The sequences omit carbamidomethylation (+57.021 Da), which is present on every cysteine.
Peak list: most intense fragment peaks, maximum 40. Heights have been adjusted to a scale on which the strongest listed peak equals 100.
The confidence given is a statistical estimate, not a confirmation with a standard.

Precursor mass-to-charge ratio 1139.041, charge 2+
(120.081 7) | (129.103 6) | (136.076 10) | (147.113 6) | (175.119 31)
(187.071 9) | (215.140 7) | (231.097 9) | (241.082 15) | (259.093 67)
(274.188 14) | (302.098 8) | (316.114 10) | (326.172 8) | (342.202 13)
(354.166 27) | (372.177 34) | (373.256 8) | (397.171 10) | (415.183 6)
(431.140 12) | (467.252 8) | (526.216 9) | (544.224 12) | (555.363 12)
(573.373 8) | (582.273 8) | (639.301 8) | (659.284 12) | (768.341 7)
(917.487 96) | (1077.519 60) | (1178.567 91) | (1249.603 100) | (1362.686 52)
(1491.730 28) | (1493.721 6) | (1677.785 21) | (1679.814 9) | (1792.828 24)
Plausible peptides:
* EELLDGEELATCPSCSLVVR 0.99
Elemental formula: C94H157N25O36S2; Calculated monoisotopic mass: 2276.0664 Da; Share of listed intensity explained: 88%; Bonds covered: 14 of 19; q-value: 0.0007; From protein: Diphthamide biosynthesis protein 3 (LOC118278303, A0A2H1VW51); Residues: 37-56; Species: Spodoptera frugiperda
Annotation:
y1 +R	175.119
y2 +V	274.188
y3 +V	373.256
y5 +SL	573.373
y8 +PSC	917.487
y9 +C	1077.519
y10 +T	1178.567
y11 +A	1249.603
y12 +L	1362.686
y13 +E	1491.730
y15 +GE	1677.785
y16 +D	1792.828
b2 +EE	259.093
b3 +L	372.177
y5-H2O	555.363
b2-H2O	241.082
b3-H2O	354.166
b4-H2O	467.252
b5-H2O	582.273
b6-H2O	639.301
b7-H2O	768.341
a2	231.097
int(GE)	187.071
int(DGE)	302.098
int(GEE)	316.114
int(LLD)	342.202
int(LDGE)	415.183
int(DGEE)	431.140

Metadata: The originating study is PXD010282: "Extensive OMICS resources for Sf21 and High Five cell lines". Species in the dataset: Spodoptera frugiperda and Trichoplusia ni. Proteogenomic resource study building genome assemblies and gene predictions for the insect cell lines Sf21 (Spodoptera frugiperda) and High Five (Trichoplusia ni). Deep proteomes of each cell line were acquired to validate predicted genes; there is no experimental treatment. Sample conditions: strain: Sf21; material: cells; extract: tryptic peptides, high pH reversed-phase prefractionated; method: MaxQuant Andromeda peak list, HCD FTMS. Proteins were digested with trypsin. Where isotope peaks gave a fragment's charge, it was converted to its singly charged m/z.